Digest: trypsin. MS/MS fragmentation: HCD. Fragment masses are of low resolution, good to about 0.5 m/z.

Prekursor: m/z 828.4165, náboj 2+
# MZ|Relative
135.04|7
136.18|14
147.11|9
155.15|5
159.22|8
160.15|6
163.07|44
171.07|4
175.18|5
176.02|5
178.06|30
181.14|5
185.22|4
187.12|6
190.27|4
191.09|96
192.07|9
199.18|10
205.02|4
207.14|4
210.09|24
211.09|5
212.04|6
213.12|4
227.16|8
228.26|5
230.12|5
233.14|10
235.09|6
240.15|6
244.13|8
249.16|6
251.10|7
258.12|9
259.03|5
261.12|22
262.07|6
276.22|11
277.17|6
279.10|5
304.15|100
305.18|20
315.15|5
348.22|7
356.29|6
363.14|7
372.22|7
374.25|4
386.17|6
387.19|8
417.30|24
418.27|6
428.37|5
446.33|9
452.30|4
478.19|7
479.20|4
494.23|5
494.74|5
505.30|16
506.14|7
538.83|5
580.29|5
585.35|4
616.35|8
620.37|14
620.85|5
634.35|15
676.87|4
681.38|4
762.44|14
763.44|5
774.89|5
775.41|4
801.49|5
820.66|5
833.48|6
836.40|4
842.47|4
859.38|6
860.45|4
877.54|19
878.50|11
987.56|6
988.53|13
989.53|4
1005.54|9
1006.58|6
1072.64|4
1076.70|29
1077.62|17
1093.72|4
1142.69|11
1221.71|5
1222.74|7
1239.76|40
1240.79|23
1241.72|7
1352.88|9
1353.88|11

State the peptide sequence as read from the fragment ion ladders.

A precursor at m/z 828.4165 with charge 2+ means a neutral mass of 1654.818 Da.

y series, C-terminal residue first, counted from water plus a proton (19.018):
y1 147.11: +128.09 = K/Q
y(n) 505.30: +358.19 = a gap (residues unknown)
y(n) 634.35: +129.05 = E
y(n) 762.44: +128.09 = K/Q
y(n) 877.54: +115.10 = D
y(n) 1005.54: +128.00 = K/Q
y(n) 1076.70: +71.16 = A
y(n) 1239.76: +163.06 = Y
MH+ minus the last y ion: 416.07 = a gap (residues unknown)

Beginning at a proton (1.007), read the b ions from the N-terminus:
b(n) 191.09: +190.08 = a gap (residues unknown)
b(n) 304.15: +113.06 = L/I
b(n) 417.30: +113.15 = L/I
b(n) 580.29: +162.99 = Y

Result: [190.08]LLYA(K/Q)D(K/Q)E[358.19](K/Q), incomplete where a mass is shown. L stands for leucine or isoleucine, which have the same mass.

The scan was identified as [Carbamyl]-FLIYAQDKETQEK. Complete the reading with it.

- [Carbamyl]-F: calculated 190.074, observed 190.08
- TQE: calculated 358.149, observed 358.19
Whole peptide: calculated 1654.820 Da, measured 1654.818.

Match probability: 0.90
Explained peaks: 136.18 Y immonium, 147.11 y1, 163.07 a1, 191.09 b1, 258.12 y2-18, 276.22 y2 or a2, 304.15 b2, 386.17 y3-18, 387.19 y3-17, 417.30 b3, 418.27 b3 iso1, 505.30 y4, 506.14 y4 iso1, 538.83 y9^2+, 580.29 b4, 616.35 y5-18, 620.37 y10^2+, 634.35 y5, 676.87 y11^2+, 762.44 y6, 763.44 y6 iso1, 859.38 y7-18, 877.54 y7, 878.50 y7 iso1, 987.56 y8-18, 988.53 y8-17, 989.53 y8-17 iso1, 1005.54 y8, 1006.58 y8 iso1, 1076.70 y9, 1077.62 y9 iso1, 1221.71 y10-18, 1239.76 y10, 1240.79 y10 iso1